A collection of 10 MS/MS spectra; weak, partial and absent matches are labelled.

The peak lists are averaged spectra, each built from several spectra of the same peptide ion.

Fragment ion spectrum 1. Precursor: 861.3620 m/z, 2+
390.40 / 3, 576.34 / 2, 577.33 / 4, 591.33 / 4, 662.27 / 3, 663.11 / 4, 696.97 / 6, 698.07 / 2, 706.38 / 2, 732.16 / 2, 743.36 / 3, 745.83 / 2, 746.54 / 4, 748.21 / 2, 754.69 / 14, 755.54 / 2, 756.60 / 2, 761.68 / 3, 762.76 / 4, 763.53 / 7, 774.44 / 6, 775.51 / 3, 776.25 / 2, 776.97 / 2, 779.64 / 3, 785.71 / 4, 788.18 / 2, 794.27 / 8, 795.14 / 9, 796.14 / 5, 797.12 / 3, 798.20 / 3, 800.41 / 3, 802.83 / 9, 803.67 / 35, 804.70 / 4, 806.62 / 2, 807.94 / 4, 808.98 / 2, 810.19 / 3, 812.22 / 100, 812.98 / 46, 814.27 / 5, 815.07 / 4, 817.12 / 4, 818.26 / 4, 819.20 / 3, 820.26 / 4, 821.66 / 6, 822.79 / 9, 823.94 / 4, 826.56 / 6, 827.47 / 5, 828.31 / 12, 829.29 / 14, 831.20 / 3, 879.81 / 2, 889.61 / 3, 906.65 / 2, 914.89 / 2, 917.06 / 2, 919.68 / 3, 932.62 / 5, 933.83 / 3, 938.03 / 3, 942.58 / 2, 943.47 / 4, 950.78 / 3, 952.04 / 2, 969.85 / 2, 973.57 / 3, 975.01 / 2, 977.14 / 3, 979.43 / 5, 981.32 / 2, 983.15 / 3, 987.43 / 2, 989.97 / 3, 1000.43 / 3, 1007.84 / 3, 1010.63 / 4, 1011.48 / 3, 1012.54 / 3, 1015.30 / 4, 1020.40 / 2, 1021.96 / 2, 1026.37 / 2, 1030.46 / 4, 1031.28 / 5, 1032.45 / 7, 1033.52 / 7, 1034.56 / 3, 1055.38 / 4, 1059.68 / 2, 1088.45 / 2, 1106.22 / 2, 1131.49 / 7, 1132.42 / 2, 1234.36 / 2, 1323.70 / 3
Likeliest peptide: LGAGYETSAES[+79.9663]WGTGR - fairly high, 95%
Mods: phosphorylation on S11
Share of listed intensity explained: 26%
Backbone bonds with an ion: 4 of 15
Order not shown by the fragments: L1-E6, S8-E10, W12-R16
Fragment ions: 576.34 y5; 591.33 b6; 743.36 y6; 774.44 y7-H3PO4; 775.51 y7-H3PO4 iso1; 812.22 prec-H3PO4++; 979.43 b10; 1030.46 y9; 1033.52 y10-H3PO4; 1034.56 y10-H3PO4 iso1; 1131.49 y10; 1132.42 y10 iso1

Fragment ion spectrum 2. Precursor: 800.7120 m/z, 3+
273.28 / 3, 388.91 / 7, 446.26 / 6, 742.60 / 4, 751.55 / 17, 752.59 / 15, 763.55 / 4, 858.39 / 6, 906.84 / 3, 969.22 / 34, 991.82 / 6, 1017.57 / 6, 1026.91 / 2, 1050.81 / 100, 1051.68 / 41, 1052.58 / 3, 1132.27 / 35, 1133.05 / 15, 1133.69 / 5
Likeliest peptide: HYYSNTDGLIFVVDSNDRER - fairly high, 90%
Mods: none
Share of listed intensity explained: 63%
Backbone bonds with an ion: 4 of 19
Order not shown by the fragments: S4-D14, S15-R20
Fragment ions: 273.28 a2; 388.91 y6++; 751.55 y13-H2O++; 969.22 y17++; 1050.81 y18++; 1132.27 y19++

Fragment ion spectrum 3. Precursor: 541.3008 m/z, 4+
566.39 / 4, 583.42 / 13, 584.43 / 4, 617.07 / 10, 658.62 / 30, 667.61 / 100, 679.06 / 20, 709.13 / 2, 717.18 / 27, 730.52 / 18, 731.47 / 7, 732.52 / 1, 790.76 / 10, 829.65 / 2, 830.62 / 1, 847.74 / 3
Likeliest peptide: KGVAINFVTNDDKEKDKLK - fairly high, 90%
Mods: none
Share of listed intensity explained: 99%
Backbone bonds with an ion: 6 of 18
Order not shown by the fragments: G2-I5, N10-K19
Fragment ions: 566.39 b6-NH3; 583.42 b6; 584.43 b6 iso1; 617.07 y10++; 658.62 y11-H2O++; 667.61 y11++; 679.06 y18+++; 717.18 y12++; 730.52 b7; 731.47 b7 iso1; 790.76 y13++; 829.65 b8; 830.62 b8 iso1; 847.74 y14++

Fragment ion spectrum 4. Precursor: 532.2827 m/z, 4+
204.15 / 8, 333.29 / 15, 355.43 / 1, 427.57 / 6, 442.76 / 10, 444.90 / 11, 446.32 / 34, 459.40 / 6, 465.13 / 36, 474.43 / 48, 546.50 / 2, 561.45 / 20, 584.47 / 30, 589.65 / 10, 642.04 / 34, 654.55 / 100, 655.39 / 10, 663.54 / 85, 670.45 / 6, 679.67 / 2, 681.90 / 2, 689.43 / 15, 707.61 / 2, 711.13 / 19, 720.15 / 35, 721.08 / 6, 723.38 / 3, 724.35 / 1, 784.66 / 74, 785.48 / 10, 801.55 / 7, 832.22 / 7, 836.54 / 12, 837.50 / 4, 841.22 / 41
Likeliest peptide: KNEISHVSTGGGASLELLEGK - fairly high, 90%
Mods: none
Share of listed intensity explained: 75%
Backbone bonds with an ion: 8 of 20
Order not shown by the fragments: K1-G12, G20-K21
Fragment ions: 204.15 y2; 333.29 y3; 442.76 b14+++; 444.90 y8++; 446.32 y4; 561.45 b17+++; 584.47 b12++; 642.04 b19+++; 654.55 b14-H2O++; 663.54 b14++; 670.45 y6-H2O; 711.13 b15-H2O++; 720.15 b15++; 784.66 b16++; 801.55 y7; 832.22 b17-H2O++; 841.22 b17++

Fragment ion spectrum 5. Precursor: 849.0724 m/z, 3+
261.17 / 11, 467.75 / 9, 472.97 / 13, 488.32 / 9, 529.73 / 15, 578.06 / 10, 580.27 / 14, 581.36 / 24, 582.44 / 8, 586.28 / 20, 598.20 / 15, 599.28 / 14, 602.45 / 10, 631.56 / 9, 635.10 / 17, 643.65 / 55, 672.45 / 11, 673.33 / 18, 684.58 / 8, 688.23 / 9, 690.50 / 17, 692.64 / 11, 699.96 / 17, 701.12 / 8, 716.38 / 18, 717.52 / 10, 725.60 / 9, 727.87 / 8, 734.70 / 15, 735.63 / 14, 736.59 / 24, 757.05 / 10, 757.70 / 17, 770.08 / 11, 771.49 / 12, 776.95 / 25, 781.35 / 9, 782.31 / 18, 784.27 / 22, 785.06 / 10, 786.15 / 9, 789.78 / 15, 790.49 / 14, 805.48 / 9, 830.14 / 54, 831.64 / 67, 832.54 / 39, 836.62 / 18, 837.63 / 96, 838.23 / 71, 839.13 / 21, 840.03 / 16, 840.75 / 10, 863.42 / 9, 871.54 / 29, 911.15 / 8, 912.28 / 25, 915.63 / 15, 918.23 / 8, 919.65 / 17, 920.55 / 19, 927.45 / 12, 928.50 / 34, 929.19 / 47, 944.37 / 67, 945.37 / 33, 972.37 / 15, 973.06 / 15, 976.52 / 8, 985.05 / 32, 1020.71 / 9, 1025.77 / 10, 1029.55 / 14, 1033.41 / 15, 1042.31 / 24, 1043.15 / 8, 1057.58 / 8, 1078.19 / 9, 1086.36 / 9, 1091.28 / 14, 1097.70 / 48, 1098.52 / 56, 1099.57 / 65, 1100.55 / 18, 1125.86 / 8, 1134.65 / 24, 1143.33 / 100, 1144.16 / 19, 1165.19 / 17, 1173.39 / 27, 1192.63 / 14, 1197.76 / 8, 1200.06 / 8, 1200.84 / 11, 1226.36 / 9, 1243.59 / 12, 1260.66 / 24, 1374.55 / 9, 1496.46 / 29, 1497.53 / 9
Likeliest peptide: SIFDNLNNDNINNINNNNNINK - high, 99%
Mods: none
Share of listed intensity explained: 35%
Backbone bonds with an ion: 19 of 21
Order not shown by the fragments: S1-F3
Fragment ions: 261.17 y2; 488.32 y4; 602.45 y5; 643.65 y11++; 673.33 b6-NH3; 699.96 y12++; 716.38 y6; 717.52 y6 iso1; 757.05 y13++; 830.14 y7; 871.54 y15++; 915.63 b16++; 918.23 b8; 928.50 y16++; 944.37 y8; 945.37 y8 iso1; 972.37 b17++; 985.05 y17++; 1029.55 b18++; 1033.41 b9; 1042.31 y18++; 1057.58 y9; 1086.36 b19++; 1099.57 y19++; 1143.33 b20++; 1200.06 b21++; 1260.66 b11; 1374.55 b12

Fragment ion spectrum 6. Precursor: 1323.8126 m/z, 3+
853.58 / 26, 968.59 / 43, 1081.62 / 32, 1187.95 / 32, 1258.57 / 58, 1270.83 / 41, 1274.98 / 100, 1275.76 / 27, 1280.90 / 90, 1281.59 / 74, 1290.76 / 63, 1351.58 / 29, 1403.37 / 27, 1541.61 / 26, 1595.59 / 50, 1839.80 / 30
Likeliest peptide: YVTIDNDDDNDADEDEDEDDDDDDDLDEDEFSVK - fairly high, 90%
Mods: none
Share of listed intensity explained: 39%
Backbone bonds with an ion: 8 of 33
Order not shown by the fragments: Y1-N10, D11-A12, D13-E14, D15-E16, D17-D21, E28-K34
Fragment ions: 853.58 y7; 968.59 y8; 1081.62 y9; 1187.95 y20++; 1351.58 b12; 1403.37 y24++; 1541.61 y13; 1595.59 b14; 1839.80 b16

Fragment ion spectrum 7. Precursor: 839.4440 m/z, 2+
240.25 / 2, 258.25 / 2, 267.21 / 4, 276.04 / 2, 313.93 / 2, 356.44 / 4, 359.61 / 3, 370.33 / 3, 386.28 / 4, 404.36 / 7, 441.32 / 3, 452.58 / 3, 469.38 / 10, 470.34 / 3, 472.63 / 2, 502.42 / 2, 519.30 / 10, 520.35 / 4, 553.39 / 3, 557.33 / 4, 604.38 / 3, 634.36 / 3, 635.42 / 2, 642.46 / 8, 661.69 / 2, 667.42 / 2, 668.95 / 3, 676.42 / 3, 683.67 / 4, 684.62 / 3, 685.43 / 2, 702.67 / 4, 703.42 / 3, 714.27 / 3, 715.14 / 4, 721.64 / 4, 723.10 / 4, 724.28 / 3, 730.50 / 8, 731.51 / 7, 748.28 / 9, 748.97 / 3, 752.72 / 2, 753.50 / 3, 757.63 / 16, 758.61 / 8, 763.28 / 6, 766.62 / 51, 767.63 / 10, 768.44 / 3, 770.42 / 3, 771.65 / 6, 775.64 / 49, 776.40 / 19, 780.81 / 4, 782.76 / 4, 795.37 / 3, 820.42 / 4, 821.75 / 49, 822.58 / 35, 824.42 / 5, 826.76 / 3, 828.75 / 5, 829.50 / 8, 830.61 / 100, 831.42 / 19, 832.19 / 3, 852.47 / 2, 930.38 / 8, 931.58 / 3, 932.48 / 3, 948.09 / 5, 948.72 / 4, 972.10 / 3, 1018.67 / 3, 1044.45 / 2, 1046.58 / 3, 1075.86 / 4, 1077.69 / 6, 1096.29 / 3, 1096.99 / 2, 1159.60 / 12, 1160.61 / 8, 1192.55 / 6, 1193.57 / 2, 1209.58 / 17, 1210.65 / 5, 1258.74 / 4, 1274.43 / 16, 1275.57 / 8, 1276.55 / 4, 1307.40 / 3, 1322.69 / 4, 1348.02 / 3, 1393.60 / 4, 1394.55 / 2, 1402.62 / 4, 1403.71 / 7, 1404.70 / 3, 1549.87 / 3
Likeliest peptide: KGVAINFVTNDDKEK - high, 99%
Mods: none
Share of listed intensity explained: 52%
Backbone bonds with an ion: 11 of 14
Order not shown by the fragments: G2-V3, N6-F7, E14-K15
Fragment ions: 267.21 b3-H2O; 276.04 y2; 386.28 y3-H2O; 404.36 y3; 441.32 a5; 469.38 b5; 470.34 b5 iso1; 519.30 y4; 520.35 y4 iso1; 634.36 y5; 730.50 b7; 748.28 y6; 757.63 b14-H2O++; 766.62 b14++ or y14-H2O++; 775.64 y14++; 829.50 b8; 830.61 prec-H2O++; 930.38 b9 or y8-H2O; 1044.45 b10; 1159.60 b11; 1160.61 b11 iso1; 1192.55 y10-NH3; 1193.57 y10-NH3 iso1; 1209.58 y10; 1210.65 y10 iso1; 1274.43 b12; 1275.57 b12 iso1; 1322.69 y11; 1393.60 y12; 1394.55 y12 iso1; 1402.62 b13; 1549.87 y14

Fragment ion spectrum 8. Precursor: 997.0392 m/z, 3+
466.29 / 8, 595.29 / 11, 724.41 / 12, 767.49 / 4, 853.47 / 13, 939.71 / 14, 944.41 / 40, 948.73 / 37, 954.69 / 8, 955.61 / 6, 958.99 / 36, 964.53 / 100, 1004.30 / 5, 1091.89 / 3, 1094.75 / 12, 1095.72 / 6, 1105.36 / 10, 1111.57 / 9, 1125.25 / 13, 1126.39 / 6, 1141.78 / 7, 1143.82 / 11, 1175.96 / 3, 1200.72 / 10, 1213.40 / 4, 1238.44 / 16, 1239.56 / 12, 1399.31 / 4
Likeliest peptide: IIES[+79.9663]EEETNINS[+79.9663]DDEEEEEEYQR - low, 55%; IIESEEET[+79.9663]NINS[+79.9663]DDEEEEEEYQR - very low, 25%; IIES[+79.9663]EEET[+79.9663]NINSDDEEEEEEYQR - very low, 5%
Fragment ions (top candidate): 466.29 y3; 595.29 y4; 724.41 y5; 853.47 y6; 939.71 b15++; 964.53 prec-H3PO4+++; 1004.30 b16++; 1105.36 y17++; 1111.57 y8; 1125.25 b9 or b18-NH3++; 1213.40 b20-H3PO4++; 1238.44 b10; 1239.56 b10 iso1; 1399.31 b22-H2O++

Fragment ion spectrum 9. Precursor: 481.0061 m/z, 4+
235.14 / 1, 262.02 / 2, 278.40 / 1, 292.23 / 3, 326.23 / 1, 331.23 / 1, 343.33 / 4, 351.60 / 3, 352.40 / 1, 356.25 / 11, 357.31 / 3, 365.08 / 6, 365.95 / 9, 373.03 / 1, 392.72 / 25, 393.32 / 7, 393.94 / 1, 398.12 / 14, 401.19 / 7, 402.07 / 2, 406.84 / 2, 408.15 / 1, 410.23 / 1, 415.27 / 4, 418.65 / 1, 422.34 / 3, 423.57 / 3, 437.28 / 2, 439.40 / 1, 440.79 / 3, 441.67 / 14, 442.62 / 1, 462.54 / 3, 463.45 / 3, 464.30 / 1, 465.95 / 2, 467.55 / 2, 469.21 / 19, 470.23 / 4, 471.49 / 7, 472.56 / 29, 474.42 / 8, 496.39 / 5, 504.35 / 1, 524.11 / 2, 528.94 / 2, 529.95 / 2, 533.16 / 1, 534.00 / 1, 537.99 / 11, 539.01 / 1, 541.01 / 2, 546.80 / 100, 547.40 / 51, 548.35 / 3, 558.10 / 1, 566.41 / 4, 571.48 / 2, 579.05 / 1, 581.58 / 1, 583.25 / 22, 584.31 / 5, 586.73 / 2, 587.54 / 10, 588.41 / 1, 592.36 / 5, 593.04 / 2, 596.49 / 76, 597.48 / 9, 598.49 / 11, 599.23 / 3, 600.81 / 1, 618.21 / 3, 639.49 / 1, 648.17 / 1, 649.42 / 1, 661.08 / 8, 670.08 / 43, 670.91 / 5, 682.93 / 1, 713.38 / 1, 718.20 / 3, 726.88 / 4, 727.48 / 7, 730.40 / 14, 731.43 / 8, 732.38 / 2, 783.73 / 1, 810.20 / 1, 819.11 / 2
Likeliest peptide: KGVAINFVTNDDKEKDK - high, 99%
Mods: none
Share of listed intensity explained: 53%
Backbone bonds with an ion: 7 of 16
Order not shown by the fragments: G2-A4, N10-K17
Fragment ions: 356.25 b4; 357.31 b4 iso1; 365.95 b7++; 398.12 y10+++; 415.27 b8++; 465.95 b9++; 469.21 b5; 470.23 b5 iso1; 496.39 y8++; 546.80 y9++; 583.25 b6; 584.31 b6 iso1; 596.49 y10++; 598.49 y16+++; 670.08 y11++; 726.88 y12++; 730.40 b7; 731.43 b7 iso1

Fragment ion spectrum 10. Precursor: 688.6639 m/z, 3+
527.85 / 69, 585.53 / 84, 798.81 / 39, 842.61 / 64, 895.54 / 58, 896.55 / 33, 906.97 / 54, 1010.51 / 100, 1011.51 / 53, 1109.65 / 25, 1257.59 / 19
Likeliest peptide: T[+79.9663]KRTIQFVDWC[+57.0215]PTGFK - low, 45%; TKRT[+79.9663]IQFVDWC[+57.0215]PTGFK - low, 45%
Fragment ions (top candidate): 527.85 b8++; 585.53 b9++; 895.54 y7; 896.55 y7 iso1; 1010.51 y8; 1011.51 y8 iso1; 1109.65 y9; 1257.59 b10-H3PO4

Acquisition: The sample was obtained from Plasmodium falciparum. Fragmentation by CID. Fragment tolerance: 0.5 m/z.